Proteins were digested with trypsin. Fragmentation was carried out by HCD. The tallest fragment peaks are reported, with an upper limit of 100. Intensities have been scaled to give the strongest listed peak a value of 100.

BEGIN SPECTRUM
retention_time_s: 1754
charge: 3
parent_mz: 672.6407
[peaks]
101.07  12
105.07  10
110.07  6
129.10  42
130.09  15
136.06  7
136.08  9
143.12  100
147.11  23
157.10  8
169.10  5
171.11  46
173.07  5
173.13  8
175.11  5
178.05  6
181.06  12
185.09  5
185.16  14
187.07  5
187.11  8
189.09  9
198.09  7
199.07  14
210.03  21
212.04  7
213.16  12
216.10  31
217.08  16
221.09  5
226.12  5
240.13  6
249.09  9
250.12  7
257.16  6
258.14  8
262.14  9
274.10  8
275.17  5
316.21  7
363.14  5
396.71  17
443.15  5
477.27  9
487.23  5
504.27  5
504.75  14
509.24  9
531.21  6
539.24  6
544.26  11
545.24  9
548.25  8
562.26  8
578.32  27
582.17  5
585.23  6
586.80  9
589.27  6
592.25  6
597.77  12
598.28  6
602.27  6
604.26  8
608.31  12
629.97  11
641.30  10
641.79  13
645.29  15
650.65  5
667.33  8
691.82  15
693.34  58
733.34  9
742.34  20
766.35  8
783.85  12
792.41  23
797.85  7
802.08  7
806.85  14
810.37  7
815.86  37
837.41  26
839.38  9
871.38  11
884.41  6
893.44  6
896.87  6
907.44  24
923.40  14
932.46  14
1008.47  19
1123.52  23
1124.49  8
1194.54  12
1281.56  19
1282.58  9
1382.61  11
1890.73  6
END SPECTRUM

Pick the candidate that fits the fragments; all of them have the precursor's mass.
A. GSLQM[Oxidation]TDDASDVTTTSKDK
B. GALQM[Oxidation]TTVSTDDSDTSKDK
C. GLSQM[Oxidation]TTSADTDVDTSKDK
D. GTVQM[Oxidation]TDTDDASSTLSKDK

The answer is C, GLSQM[Oxidation]TTSADTDVDTSKDK. In terms of matched b and y ions, the counts are 9 for A, 5 for B, 23 for C and 8 for D.

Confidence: almost certain
What each peak is: 101.07 -> immonium Q, 129.10 -> y1-H2O, 130.09 -> y1-NH3, 143.12 -> a2, 147.11 -> y1, 171.11 -> b2, 187.11 -> y3-NH3++, 189.09 -> int TS, 198.09 -> int SQ-H2O, 199.07 -> int DT-H2O, 216.10 -> int SQ, 217.08 -> int DT, 221.09 -> int M[Oxidation]T-CO, 240.13 -> b3-H2O, 249.09 -> int M[Oxidation]T, 258.14 -> b3, 262.14 -> y2, 274.10 -> int SAD, 396.71 -> y7++, 477.27 -> y4, 504.75 -> y9++, 562.26 -> y10++, 578.32 -> y5, 589.27 -> y11-NH3++, 597.77 -> y11++, 641.30 -> y12++, 691.82 -> y13++, 693.34 -> y6, 733.34 -> y14-H2O++, 742.34 -> y14++, 792.41 -> y7, 806.85 -> y15-H2O++, 815.86 -> y15++, 871.38 -> y16-NH3++, 907.44 -> y8, 923.40 -> y17++, 1008.47 -> y9, 1123.52 -> y10, 1194.54 -> y11, 1281.56 -> y12, 1382.61 -> y13